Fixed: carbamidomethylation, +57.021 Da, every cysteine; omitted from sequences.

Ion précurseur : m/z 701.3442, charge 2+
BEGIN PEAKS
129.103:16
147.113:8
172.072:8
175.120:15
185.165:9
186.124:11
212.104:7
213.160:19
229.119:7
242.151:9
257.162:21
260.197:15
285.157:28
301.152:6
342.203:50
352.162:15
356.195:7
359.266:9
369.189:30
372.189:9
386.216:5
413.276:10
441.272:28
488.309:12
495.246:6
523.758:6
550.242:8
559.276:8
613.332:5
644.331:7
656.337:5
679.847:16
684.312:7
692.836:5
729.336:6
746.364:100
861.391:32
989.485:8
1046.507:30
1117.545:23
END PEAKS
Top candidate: [Carbamyl]-AGLAGKDPVQCSR, probability 0.90
Mods: carbamylation on the N-terminus
Precursor error: -6.6 ppm
Labelled peaks:
- b2, 172.072
- y1, 175.120
- internal GK, 186.124
- internal GLA, 242.151
- a3, 257.162
- b3, 285.157
- internal GKD, 301.152
- b4, 356.195
- internal AGKD, 372.189
- y8++, 495.246
- y9++, 523.758
- y4, 550.242
- y10++, 559.276
- y12++, 644.331
- b7, 656.337
- prec-NH3++, 692.836
- y6-NH3, 729.336
- y6, 746.364
- y7, 861.391
- y8, 989.485
- y9, 1046.507
- y10, 1117.545

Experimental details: The sample was taken from Homo sapiens. Experimental condition: clinical group: histologically normal; time: adult; material: monocytes; extract: basic reversed-phase peptide fractionation; method: basic reversed-phase fractionation, LTQ Orbitrap Elite; fraction: 27. Ions fragmented via HCD.